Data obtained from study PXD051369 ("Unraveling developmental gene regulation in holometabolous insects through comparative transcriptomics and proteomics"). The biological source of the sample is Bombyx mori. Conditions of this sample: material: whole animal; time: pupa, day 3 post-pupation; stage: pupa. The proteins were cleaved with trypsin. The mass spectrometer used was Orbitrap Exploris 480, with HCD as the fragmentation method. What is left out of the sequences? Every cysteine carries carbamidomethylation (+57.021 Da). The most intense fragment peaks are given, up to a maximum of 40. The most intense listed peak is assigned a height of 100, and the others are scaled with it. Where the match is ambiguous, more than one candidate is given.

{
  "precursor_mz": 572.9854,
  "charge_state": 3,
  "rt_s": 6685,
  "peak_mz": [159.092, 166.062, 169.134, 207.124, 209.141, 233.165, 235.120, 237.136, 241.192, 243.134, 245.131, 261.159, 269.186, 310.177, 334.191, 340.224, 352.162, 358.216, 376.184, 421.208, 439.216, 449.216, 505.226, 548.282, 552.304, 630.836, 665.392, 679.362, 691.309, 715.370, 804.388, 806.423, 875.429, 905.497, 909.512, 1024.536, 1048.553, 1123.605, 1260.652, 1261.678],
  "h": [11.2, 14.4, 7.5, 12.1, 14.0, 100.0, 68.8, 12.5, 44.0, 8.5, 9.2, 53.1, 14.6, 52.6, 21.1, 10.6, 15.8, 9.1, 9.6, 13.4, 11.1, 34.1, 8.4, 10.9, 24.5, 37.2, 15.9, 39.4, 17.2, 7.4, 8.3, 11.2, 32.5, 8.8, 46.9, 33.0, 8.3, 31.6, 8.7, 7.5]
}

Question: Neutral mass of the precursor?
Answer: Result 1715.934 Da; calc: (m/z − 1.00728) × 3.

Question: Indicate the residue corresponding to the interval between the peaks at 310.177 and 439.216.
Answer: For a gap of 129.039, the match is glutamate (E), with residue mass 129.043.

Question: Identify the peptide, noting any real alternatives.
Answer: FLVPHVDPFILEYK
Estimated confidence: confident, 99%

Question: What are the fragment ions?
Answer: y2 (310.177) | y3 (439.216) | y4 (552.304) | y5 (665.392) | y7 (909.512) | y8 (1024.536) | y9 (1123.605) | y10++ (630.836) | y11++ (679.362) | b2 (261.159) | b8 (905.497) | y3-H2O (421.208) | a2 (233.165) | internal PH-CO (207.124) | internal HV-CO (209.141) | internal PH (235.120) | internal HV (237.136) | internal LE (243.134) | internal PF (245.131) | internal VPH (334.191) | internal HVD (352.162) | internal PFI (358.216) | internal PHVD (449.216)